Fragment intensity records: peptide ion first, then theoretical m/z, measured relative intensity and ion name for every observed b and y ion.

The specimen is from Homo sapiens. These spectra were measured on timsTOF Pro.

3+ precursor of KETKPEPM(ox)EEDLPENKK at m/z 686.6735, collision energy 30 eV
308.177, int 100 = y5++
359.193, int 62 = b3+
364.719, int 44 = y6++
389.251, int 47 = y3+
422.232, int 53 = y7++
479.239, int 100 = b8++
486.753, int 56 = y8++
487.287, int 70 = b4+
543.760, int 62 = b9++
608.282, int 85 = b10++
615.346, int 71 = y5+
624.792, int 50 = y10++
665.795, int 58 = b11++
673.319, int 51 = y11++
713.383, int 60 = b6+
722.337, int 61 = b12++
728.430, int 51 = y6+
737.840, int 87 = y12++
786.367, int 36 = y13++
810.436, int 26 = b7+
843.457, int 20 = y7+
892.406, int 65 = b15++
900.938, int 77 = y15++
956.454, int 68 = b16++
957.471, int 45 = b8+
965.459, int 81 = y16++
972.500, int 41 = y8+
1101.542, int 44 = y9+
1443.667, int 25 = b12+
1669.763, int 19 = b14+

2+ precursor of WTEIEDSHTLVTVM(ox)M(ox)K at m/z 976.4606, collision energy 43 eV
288.134, int 36 = b2+
294.148, int 100 = y2+
417.177, int 90 = b3+
441.184, int 65 = y3+
530.261, int 48 = b4+
540.252, int 61 = y4+
641.300, int 70 = y5+
659.304, int 56 = b5+
740.368, int 65 = y6+
774.330, int 16 = b6+
853.452, int 49 = y7+
861.362, int 26 = b7+
954.500, int 35 = y8+
1212.553, int 71 = b10+

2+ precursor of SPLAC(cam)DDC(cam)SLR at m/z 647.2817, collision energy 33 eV
288.203, int 100 = y2+
298.176, int 87 = b3+
650.293, int 53 = y5+
759.298, int 43 = b7+
765.320, int 59 = y6+
925.350, int 67 = y7+
996.387, int 36 = y8+
1109.471, int 69 = y9+

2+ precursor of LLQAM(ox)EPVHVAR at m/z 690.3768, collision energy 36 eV
227.175, int 48 = b2+
246.156, int 21 = y2+
345.224, int 54 = y3+
355.234, int 31 = b3+
426.271, int 13 = b4+
482.283, int 49 = y4+
573.307, int 19 = b5+
581.352, int 18 = y5+
678.405, int 100 = y6+
807.447, int 27 = y7+
954.483, int 23 = y8+
1025.520, int 39 = y9+
1035.529, int 18 = b9+
1134.598, int 27 = b10+
1153.578, int 15 = y10+

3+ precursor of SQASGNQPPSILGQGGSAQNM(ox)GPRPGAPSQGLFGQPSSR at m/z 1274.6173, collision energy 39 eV
446.236, int 90 = y4+
673.290, int 63 = b7+
770.343, int 32 = b8+
1128.551, int 97 = y22++
1237.617, int 63 = b13+
1281.609, int 100 = b27++
1321.628, int 69 = y27++
1373.652, int 85 = b29++
1566.751, int 55 = b17+
1575.281, int 86 = y32++

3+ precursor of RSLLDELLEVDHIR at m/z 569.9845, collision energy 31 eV
425.262, int 63 = y3+
540.289, int 70 = y4+
585.336, int 100 = b5+
639.357, int 23 = y5+
642.346, int 62 = b11++
714.378, int 38 = b6+
768.400, int 63 = y6+
776.422, int 59 = y13++
827.462, int 12 = b7+
881.484, int 52 = y7+
940.546, int 83 = b8+

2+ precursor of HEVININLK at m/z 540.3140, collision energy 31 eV
260.197, int 16 = y2+
267.109, int 67 = b2+
366.177, int 55 = b3+
374.240, int 29 = y3+
479.261, int 44 = b4+
487.324, int 12 = y4+
593.304, int 100 = b5+
601.367, int 35 = y5+
706.388, int 61 = b6+
714.451, int 29 = y6+
813.519, int 32 = y7+
820.431, int 23 = b7+
933.515, int 5 = b8+
942.562, int 27 = y8+

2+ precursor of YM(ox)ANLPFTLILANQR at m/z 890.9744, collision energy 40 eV
303.178, int 16 = y2+
311.106, int 32 = b2+
382.143, int 11 = b3+
417.220, int 34 = y3+
488.258, int 29 = y4+
496.186, int 78 = b4+
601.342, int 54 = y5+
609.270, int 100 = b5+
714.426, int 25 = y6+
827.510, int 37 = y7+
853.391, int 11 = b7+
928.557, int 20 = y8+
954.439, int 21 = b8+
1067.523, int 43 = b9+
1075.626, int 5 = y9+
1172.679, int 19 = y10+
1180.607, int 13 = b10+
1293.691, int 14 = b11+

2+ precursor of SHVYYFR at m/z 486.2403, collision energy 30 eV
225.098, int 72 = b2+
322.187, int 18 = y2+
324.167, int 24 = b3+
485.251, int 14 = y3+
487.230, int 18 = b4+
648.314, int 100 = y4+
747.382, int 54 = y5+

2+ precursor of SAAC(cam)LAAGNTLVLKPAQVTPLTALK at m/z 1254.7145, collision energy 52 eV
574.265, int 91 = b6+
642.419, int 79 = y6+
645.302, int 44 = b7+
702.324, int 67 = b8+
743.466, int 20 = y7+
842.535, int 33 = y8+
917.415, int 73 = b10+
1138.683, int 100 = y11+
1266.778, int 34 = y12+
1379.862, int 16 = y13+

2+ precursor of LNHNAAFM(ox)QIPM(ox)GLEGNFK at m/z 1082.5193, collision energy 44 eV
365.193, int 61 = b3+
465.246, int 46 = y4+
479.236, int 31 = b4+
550.273, int 81 = b5+
594.288, int 64 = y5+
621.310, int 35 = b6+
707.372, int 51 = y6+
764.394, int 51 = y7+
768.379, int 45 = b7+
911.429, int 44 = y8+
915.414, int 100 = b8+
1008.482, int 56 = y9+
1043.473, int 12 = b9+
1121.566, int 11 = y10+
1156.557, int 74 = b10+

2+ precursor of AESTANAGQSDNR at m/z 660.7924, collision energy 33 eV
288.119, int 44 = b3+
289.162, int 70 = y2+
389.167, int 76 = b4+
460.204, int 81 = b5+
491.221, int 100 = y4+
574.247, int 66 = b6+
619.279, int 53 = y5+
645.284, int 75 = b7+
676.301, int 71 = y6+
747.338, int 71 = y7+
861.381, int 58 = y8+
917.396, int 51 = b10+
932.418, int 85 = y9+
1033.466, int 58 = y10+
1120.498, int 27 = y11+